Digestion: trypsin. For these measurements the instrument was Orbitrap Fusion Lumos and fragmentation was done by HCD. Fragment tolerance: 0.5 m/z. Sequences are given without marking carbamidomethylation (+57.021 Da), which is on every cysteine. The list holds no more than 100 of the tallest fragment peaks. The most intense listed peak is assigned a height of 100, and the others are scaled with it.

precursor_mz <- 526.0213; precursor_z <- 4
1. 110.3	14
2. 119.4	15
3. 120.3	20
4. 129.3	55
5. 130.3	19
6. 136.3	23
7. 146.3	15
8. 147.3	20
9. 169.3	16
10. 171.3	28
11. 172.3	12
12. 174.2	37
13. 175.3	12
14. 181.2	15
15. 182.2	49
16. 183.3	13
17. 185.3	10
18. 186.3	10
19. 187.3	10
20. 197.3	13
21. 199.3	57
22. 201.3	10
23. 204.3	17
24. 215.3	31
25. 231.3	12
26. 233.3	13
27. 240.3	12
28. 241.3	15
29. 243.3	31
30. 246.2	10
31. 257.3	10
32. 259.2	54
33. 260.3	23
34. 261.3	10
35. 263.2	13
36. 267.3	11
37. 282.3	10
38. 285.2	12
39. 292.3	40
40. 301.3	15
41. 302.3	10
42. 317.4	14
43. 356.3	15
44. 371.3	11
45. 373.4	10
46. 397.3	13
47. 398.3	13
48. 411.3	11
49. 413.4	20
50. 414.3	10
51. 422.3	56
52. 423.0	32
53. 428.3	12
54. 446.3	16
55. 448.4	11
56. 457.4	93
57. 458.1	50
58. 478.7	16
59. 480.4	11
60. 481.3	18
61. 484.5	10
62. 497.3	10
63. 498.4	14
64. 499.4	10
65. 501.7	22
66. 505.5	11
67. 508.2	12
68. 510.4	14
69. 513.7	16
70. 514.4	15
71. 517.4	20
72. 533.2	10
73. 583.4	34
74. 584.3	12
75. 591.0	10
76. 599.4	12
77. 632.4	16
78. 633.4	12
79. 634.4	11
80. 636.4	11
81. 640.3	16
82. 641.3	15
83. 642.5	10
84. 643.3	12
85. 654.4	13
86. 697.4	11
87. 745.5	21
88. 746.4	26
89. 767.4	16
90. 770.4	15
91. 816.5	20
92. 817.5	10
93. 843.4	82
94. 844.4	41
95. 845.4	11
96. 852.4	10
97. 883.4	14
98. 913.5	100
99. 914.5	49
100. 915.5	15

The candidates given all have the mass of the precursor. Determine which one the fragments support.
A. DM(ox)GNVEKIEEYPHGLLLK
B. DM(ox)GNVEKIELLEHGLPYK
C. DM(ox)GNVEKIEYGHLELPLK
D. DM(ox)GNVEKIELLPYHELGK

It is D, DM(ox)GNVEKIELLPYHELGK. Per candidate, the matched b and y ions number 10 for A, 11 for B, 10 for C and 17 for D.

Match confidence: 99%
Fragment annotation: 147.3 y(1); 204.3 y(2); 317.4 y(3); 446.3 y(4); 583.4 y(5); 746.4 y(6); 843.4 y(7); 422.3 y(7)^2; 263.2 b(2); 533.2 b(5); 292.3 y(5)^2 or a(3); 136.3 imm. Y; 584.3 y(5) 13C; 844.4 y(7) 13C